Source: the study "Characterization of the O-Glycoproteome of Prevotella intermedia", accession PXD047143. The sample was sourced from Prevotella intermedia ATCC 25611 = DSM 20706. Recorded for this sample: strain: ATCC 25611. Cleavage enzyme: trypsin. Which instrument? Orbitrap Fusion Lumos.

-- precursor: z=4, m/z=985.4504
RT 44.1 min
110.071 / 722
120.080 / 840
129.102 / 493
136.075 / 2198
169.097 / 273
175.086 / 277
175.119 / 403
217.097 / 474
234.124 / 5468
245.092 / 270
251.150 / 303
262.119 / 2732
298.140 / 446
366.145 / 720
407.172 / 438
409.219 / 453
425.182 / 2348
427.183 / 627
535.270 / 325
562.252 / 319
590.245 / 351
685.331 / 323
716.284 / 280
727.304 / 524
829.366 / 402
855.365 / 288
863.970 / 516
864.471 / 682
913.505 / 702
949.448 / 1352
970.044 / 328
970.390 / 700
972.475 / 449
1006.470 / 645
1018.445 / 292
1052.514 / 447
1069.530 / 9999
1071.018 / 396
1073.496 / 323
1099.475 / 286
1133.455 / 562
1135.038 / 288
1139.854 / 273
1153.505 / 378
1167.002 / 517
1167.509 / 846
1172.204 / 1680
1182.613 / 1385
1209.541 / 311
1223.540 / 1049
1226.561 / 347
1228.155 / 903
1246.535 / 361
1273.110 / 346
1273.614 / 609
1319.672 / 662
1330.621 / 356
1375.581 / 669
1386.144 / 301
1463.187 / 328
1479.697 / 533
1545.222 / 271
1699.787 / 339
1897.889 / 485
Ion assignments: [(175.119, "y1"), (409.219, "y3"), (685.331, "y5"), (972.475, "y8"), (1069.530, "y9"), (535.270, "y9 2+"), (1182.613, "y10"), (1319.672, "y11"), (1479.697, "y12"), (1699.787, "y14"), (1897.889, "y16"), (949.448, "y16 2+"), (1006.470, "y17 2+"), (1135.038, "y19 2+"), (1273.110, "y21 2+"), (1330.621, "y22 2+"), (1463.187, "y24 2+"), (1139.854, "y28 3+"), (1172.204, "y29 3+"), (1226.561, "y30 3+"), (262.119, "b2"), (425.182, "b3"), (1386.144, "y23-NH3 2+"), (245.092, "b2-NH3"), (407.172, "b3-H2O"), (234.124, "a2"), (169.097, "int(PA)"), (251.150, "int(HL)"), (298.140, "int(PAE)"), (427.183, "int(PAEE)"), (590.245, "int(PAEEY)"), (716.284, "int(PTGYC(cam)H)"), (727.304, "int(PAEEYH)"), (110.071, "imm H"), (120.080, "imm F"), (136.075, "imm Y"), (1273.614, "y21 2+ isotope")]
Top candidate: NFYPAEEYHQDYLEKNPTGYC(cam)HLPSSLFEYAR
Probability: 0.99
Modifications: carbamidomethylation on C21 | Chemical formula: C180H248N44O55S | Intensity explained: 75% | Bond coverage: 18 of 31 | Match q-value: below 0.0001 | Observed mass: 3937.772 Da | Residues the ladder does not order: N1-F2, A5-Y8, H9-Q10, Y12-L13, E14-K15, P17-T18, G19-Y20, S25-L27, F28-E29, Y30-A31